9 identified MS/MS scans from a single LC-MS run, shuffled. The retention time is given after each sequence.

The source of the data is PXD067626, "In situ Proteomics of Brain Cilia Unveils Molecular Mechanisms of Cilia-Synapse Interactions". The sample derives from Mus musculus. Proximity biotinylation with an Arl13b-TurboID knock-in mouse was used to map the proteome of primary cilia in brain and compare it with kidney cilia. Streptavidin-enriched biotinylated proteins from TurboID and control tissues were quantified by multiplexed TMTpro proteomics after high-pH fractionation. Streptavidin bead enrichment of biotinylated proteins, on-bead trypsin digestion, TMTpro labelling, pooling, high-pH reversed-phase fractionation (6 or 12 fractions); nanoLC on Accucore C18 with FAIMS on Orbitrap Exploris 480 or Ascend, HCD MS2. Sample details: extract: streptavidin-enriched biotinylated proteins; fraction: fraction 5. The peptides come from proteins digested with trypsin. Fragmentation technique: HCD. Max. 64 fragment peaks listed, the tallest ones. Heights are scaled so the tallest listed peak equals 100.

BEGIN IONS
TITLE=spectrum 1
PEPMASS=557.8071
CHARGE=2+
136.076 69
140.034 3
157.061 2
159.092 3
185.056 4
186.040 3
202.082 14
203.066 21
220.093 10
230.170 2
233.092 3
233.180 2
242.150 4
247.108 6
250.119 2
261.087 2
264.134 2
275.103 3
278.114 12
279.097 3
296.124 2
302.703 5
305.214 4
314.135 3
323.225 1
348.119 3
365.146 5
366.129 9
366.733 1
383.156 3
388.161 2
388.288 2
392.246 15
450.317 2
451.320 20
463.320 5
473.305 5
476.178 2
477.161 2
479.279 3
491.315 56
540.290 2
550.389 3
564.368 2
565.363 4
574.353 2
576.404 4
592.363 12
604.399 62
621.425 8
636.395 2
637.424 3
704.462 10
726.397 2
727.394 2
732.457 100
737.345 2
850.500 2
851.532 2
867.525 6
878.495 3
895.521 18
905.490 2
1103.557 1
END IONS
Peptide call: (tmtpro)-SVLQYNS - 0.95
Fragment matches: 136.076 Y immonium | 202.082 y2-H2O | 203.066 y2-NH3 | 220.093 y2 | 242.150 internal-LQ | 250.119 internal-YN-CO | 278.114 internal-YN | 305.214 whole tag | 365.146 y3-H2O | 366.129 y3-NH3 | 383.156 y3 | 392.246 b1 | 463.320 a2 | 473.305 b2-H2O | 491.315 b2 | 576.404 a3 | 604.399 b3 | 704.462 a4 | 732.457 b4 | 867.525 a5 | 878.495 b5-NH3 | 895.521 b5
Elution time: 37.0 minutes

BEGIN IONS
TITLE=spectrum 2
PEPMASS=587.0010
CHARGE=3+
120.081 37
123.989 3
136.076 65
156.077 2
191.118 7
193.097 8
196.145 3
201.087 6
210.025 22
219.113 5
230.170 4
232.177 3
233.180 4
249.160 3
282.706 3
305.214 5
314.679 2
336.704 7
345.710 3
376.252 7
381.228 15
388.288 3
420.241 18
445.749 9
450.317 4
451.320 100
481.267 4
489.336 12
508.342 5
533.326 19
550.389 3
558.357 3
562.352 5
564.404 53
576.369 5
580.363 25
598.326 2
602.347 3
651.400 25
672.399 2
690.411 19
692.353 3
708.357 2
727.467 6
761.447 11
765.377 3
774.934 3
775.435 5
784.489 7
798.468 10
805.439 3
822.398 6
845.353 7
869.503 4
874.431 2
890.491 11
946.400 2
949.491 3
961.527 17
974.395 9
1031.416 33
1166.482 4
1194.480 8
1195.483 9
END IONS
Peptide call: (tmtpro)-AISNAEAFAEK(tmtpro) - 0.99
Fragment matches: 120.081 F immonium | 191.118 internal-AF-CO | 201.087 internal-AE | 219.113 internal-AF | 305.214 whole tag | 376.252 b1 | 451.320 y1 | 489.336 b2 | 558.357 b3-H2O | 562.352 y2-H2O | 576.369 b3 | 580.363 y2 | 651.400 y3 | 672.399 b4-H2O | 690.411 b4 | 761.447 b5 | 798.468 y4 | 869.503 y5 | 890.491 b6 | 961.527 b7
Elution time: 56.4 minutes

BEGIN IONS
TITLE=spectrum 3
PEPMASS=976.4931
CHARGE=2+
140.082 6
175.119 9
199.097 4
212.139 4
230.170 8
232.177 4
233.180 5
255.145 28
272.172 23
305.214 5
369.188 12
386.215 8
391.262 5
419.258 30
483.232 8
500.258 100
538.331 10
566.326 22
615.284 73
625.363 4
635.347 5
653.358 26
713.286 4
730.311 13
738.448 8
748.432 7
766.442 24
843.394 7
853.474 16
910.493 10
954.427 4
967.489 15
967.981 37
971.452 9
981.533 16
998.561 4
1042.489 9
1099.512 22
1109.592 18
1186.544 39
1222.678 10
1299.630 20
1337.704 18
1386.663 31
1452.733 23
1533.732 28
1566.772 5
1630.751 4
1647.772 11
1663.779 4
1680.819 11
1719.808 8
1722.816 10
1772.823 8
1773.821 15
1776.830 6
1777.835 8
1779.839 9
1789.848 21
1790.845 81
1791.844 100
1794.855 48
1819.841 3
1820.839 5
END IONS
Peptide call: (tmtpro)-NFSLSGAQIDDNNPR - 0.99
Fragment matches: 175.119 y1 | 255.145 y2-NH3 | 272.172 y2 | 305.214 whole tag | 369.188 y3-NH3 | 386.215 y3 | 391.262 a1 | 419.258 b1 | 483.232 y4-NH3 | 500.258 y4 | 538.331 a2 | 566.326 b2 | 615.284 y5 | 625.363 a3 | 635.347 b3-H2O | 653.358 b3 | 713.286 y6-NH3 | 730.311 y6 | 738.448 a4 | 748.432 b4-H2O | 766.442 b4 | 843.394 y7 | 853.474 b5 | 910.493 b6 | 954.427 y8-NH3 | 967.489 precursor-H2O^2+ | 967.981 precursor-NH3^2+ | 971.452 y8 | 981.533 b7 | 1042.489 y9 | 1099.512 y10 | 1109.592 b8 | 1186.544 y11 | 1222.678 b9 | 1299.630 y12 | 1337.704 b10 | 1386.663 y13 | 1452.733 b11 | 1533.732 y14 | 1566.772 b12 | 1663.779 b13-NH3 | 1680.819 b13
Elution time: 49.8 minutes

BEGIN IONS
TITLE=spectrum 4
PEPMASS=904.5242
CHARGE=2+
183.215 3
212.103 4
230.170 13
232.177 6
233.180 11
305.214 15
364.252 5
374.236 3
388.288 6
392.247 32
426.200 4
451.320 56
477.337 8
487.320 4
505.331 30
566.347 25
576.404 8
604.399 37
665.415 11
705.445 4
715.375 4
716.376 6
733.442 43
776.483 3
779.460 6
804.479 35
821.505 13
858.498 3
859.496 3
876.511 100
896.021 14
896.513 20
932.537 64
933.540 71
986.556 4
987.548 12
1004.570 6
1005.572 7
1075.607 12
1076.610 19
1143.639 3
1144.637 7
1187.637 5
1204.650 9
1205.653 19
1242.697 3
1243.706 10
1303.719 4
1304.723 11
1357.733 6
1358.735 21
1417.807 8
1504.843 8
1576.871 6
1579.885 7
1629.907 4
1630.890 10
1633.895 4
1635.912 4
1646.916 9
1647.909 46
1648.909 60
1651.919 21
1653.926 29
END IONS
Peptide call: (tmtpro)-SLVEAQPNVDK(tmtpro) - 0.99
Fragment matches: 212.103 internal-PN | 305.214 whole tag | 364.252 a1 | 392.247 b1 | 426.200 internal-EAQP | 451.320 y1 | 477.337 a2 | 487.320 b2-H2O | 505.331 b2 | 566.347 y2 | 576.404 a3 | 604.399 b3 | 665.415 y3 | 705.445 a4 | 733.442 b4 | 776.483 a5 | 779.460 y4 | 804.479 b5 | 858.498 y5-H2O | 876.511 y5 | 932.537 b6 | 933.540 b6 iso1 | 986.556 y6-H2O | 987.548 y6-NH3 | 1004.570 y6 | 1075.607 y7 | 1143.639 b8 | 1204.650 y8 | 1242.697 b9 | 1303.719 y9 | 1357.733 b10
Elution time: 44.1 minutes

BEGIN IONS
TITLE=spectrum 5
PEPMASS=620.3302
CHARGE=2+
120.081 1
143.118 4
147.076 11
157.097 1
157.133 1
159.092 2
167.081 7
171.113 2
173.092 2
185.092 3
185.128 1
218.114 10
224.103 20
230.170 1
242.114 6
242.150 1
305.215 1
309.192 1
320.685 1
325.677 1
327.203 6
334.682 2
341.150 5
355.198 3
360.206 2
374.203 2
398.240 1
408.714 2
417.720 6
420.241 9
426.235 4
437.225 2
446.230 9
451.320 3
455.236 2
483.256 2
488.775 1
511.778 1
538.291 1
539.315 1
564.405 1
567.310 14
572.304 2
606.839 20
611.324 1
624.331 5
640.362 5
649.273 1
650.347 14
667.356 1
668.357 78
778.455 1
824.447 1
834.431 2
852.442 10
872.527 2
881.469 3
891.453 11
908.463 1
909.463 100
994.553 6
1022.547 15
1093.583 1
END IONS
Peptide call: (tmtpro)-DFTPSGIAGA - 0.99
Fragment matches: 120.081 F immonium | 143.118 internal-GI-CO | 147.076 y2 | 157.097 internal-PS-CO | 157.133 internal-IA-CO | 167.081 internal-PS-H2O | 171.113 internal-GI | 185.092 internal-PS | 185.128 internal-IA | 218.114 y3 | 224.103 internal-PSG-H2O | 242.114 internal-PSG | 242.150 internal-GIA | 305.215 whole tag | 355.198 internal-PSGI | 420.241 b1 | 426.235 internal-PSGIA | 483.256 internal-PSGIAG | 539.315 a2 | 567.310 b2 | 572.304 y7 | 611.324 precursor-H2O^2+ | 640.362 a3 | 650.347 b3-H2O | 668.357 b3 | 824.447 a5 | 834.431 b5-H2O | 852.442 b5 | 881.469 a6 | 891.453 b6-H2O | 909.463 b6 | 994.553 a7 | 1022.547 b7 | 1093.583 b8
Elution time: 55.0 minutes

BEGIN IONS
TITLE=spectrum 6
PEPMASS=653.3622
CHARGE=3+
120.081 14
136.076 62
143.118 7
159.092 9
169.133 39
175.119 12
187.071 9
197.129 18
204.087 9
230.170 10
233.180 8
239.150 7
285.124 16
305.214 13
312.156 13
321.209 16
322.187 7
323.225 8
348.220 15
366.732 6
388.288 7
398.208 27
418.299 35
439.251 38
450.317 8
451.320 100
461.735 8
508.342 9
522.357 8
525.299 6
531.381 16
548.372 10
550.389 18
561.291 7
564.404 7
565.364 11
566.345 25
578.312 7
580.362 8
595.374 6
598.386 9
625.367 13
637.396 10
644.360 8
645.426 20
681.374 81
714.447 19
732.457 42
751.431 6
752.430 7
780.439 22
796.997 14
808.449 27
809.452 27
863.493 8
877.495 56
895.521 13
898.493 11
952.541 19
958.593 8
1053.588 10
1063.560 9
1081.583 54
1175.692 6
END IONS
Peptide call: (tmtpro)-LLNSYGEPVDDK(tmtpro) - 0.99
Fragment matches: 136.076 Y immonium | 169.133 internal-PV-CO | 187.071 internal-GE | 197.129 internal-PV | 305.214 whole tag | 312.156 internal-PVD | 418.299 b1 | 439.251 y5^2+ | 451.320 y1 | 531.381 b2 | 566.345 y2 | 645.426 b3 | 681.374 y3 | 714.447 b4-H2O | 732.457 b4 | 780.439 y4 | 877.495 y5 | 895.521 b5 | 952.541 b6 | 1053.588 a7 | 1063.560 y7 | 1081.583 b7
Elution time: 60.9 minutes

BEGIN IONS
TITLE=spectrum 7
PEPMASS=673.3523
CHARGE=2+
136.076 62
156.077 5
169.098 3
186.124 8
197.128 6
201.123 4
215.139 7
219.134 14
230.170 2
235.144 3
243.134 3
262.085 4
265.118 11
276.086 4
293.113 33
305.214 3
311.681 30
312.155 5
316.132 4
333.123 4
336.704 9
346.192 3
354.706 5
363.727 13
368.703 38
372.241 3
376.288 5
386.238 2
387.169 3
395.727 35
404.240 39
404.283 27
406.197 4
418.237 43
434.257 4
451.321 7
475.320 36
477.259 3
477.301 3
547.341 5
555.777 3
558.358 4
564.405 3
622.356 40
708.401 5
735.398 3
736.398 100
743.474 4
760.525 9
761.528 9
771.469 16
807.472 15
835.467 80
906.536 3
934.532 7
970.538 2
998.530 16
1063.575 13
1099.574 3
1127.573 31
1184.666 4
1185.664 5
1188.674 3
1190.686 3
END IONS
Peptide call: (tmtpro)-VAM(ox)NVYELS - 0.99
Fragment matches: 136.076 Y immonium | 201.123 y2-H2O | 215.139 internal-EL-CO | 219.134 y2 | 243.134 internal-EL | 262.085 internal-M(ox)N | 265.118 internal-YE-CO | 293.113 internal-YE | 305.214 whole tag | 333.123 internal-AM(ox)N | 376.288 a1 | 404.283 b1 | 406.197 internal-YEL | 475.320 b2 | 558.358 b3-CH4SO | 622.356 b3 | 708.401 a4 | 736.398 b4 | 771.469 b5-CH4SO | 807.472 a5 | 835.467 b5 | 934.532 b6-CH4SO | 970.538 a6 | 998.530 b6 | 1063.575 b7-CH4SO | 1099.574 a7 | 1127.573 b7
Elution time: 53.9 minutes

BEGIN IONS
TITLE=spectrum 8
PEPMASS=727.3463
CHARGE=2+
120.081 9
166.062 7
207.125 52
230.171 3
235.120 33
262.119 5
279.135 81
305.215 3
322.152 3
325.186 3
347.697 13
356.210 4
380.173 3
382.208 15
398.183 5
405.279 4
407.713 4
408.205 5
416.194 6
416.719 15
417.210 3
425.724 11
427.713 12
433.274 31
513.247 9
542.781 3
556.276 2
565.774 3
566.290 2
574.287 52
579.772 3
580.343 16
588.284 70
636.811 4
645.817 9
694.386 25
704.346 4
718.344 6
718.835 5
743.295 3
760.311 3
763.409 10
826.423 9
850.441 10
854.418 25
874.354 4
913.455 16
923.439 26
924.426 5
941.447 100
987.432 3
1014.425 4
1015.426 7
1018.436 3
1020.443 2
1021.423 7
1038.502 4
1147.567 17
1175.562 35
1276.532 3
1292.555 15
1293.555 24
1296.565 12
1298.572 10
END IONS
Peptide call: (tmtpro)-QFNC(cam)SPHPY - 0.99
Fragment matches: 120.081 F immonium | 207.125 internal-PH-CO | 235.120 internal-PH | 262.119 internal-FN | 279.135 y2 | 305.215 whole tag | 322.152 internal-SPH | 398.183 y3-H2O | 405.279 a1 | 416.194 y3 | 433.274 b1 | 513.247 y4 | 579.772 b7-NH3^2+ | 580.343 b2 | 588.284 b7^2+ | 636.811 b8^2+ | 694.386 b3 | 718.344 precursor-H2O^2+ | 718.835 precursor-NH3^2+ | 760.311 y6 | 826.423 a4 | 854.418 b4 | 874.354 y7 | 913.455 a5 | 923.439 b5-H2O | 924.426 b5-NH3 | 941.447 b5 | 1021.423 y8 | 1038.502 b6 | 1147.567 a7 | 1175.562 b7
Elution time: 28.1 minutes

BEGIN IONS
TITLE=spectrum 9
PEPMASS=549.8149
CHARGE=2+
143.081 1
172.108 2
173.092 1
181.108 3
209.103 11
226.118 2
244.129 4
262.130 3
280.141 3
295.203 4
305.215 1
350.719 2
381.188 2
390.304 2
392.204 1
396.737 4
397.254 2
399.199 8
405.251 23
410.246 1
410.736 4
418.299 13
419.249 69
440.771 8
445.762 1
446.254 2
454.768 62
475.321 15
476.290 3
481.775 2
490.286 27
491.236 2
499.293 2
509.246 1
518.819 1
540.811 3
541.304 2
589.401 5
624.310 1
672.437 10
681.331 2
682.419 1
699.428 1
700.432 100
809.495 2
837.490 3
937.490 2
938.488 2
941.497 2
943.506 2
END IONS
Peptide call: (tmtpro)-IGPQHAAT - 0.99
Fragment matches: 143.081 internal-AA | 173.092 y2-H2O | 181.108 internal-HA-CO | 209.103 internal-HA | 226.118 internal-PQ | 244.129 y3-H2O | 280.141 internal-HAA | 305.215 whole tag | 381.188 y4-H2O | 390.304 a1 | 399.199 y4 | 410.246 b5-H2O^2+ | 410.736 b5-NH3^2+ | 418.299 b1 | 419.249 b5^2+ | 445.762 b6-H2O^2+ | 446.254 b6-NH3^2+ | 454.768 b6^2+ | 475.321 b2 | 481.775 b7-NH3^2+ | 490.286 b7^2+ | 509.246 y5-H2O | 540.811 precursor-H2O^2+ | 541.304 precursor-NH3^2+ | 624.310 y6 | 672.437 a4 | 681.331 y7 | 682.419 b4-H2O | 700.432 b4 | 809.495 a5 | 837.490 b5
Elution time: 15.1 minutes